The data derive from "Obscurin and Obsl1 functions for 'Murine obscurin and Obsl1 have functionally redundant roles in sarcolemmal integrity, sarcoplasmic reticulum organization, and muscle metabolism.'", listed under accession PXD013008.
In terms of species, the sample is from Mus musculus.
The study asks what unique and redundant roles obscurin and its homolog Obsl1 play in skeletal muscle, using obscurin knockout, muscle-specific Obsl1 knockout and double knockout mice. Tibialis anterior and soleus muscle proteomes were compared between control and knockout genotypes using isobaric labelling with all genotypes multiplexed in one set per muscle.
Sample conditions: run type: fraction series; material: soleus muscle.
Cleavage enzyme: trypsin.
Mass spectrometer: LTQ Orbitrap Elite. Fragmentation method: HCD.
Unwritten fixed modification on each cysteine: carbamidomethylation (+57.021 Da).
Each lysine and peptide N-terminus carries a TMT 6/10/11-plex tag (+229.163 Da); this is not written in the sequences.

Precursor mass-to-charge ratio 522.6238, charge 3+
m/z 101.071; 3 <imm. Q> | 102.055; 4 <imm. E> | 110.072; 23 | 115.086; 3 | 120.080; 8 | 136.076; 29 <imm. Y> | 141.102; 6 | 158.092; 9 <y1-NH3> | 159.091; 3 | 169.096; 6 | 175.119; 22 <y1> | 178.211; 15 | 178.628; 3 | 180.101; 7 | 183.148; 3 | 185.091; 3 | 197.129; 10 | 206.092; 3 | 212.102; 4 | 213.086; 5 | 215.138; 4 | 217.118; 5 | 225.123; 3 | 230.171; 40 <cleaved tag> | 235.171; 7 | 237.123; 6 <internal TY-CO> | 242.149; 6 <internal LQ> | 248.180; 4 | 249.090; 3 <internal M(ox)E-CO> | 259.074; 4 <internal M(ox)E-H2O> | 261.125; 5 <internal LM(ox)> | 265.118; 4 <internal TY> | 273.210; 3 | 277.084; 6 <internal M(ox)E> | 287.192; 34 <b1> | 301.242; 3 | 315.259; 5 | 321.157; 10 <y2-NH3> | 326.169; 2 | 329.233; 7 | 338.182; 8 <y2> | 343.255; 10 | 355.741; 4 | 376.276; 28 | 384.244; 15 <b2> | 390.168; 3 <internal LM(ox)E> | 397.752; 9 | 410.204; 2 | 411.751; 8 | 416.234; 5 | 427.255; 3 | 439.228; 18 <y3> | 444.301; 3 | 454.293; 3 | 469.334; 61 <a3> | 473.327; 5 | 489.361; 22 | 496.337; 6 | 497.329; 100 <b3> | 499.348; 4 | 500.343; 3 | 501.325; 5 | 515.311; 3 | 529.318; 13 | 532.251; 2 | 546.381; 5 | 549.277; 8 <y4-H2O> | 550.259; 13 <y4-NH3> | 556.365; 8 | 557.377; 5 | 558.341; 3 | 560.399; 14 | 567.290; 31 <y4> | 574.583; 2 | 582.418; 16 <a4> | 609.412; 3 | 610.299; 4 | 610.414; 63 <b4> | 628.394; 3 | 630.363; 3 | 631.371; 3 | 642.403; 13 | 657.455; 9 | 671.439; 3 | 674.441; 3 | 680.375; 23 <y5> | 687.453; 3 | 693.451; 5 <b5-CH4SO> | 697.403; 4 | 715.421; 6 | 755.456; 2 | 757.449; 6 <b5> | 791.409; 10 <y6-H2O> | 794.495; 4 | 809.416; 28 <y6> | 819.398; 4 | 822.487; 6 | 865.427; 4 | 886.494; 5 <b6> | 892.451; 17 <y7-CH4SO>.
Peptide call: GPILM(ox)ELQTYR
Conf.: 99%
Close rivals: none in contention
Elemental formula: C67[13C]4H117N16[15N]O20S | Precursor mass error: +0.6 ppm | Bond coverage: 10 of 10 | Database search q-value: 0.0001 | Source protein: Pyruvate dehydrogenase E1 component subunit alpha, somatic form, mitochondrial (Pdha1, P35486) | Neutral mass: 1564.850 Da | Residues whose order the peaks leave open: none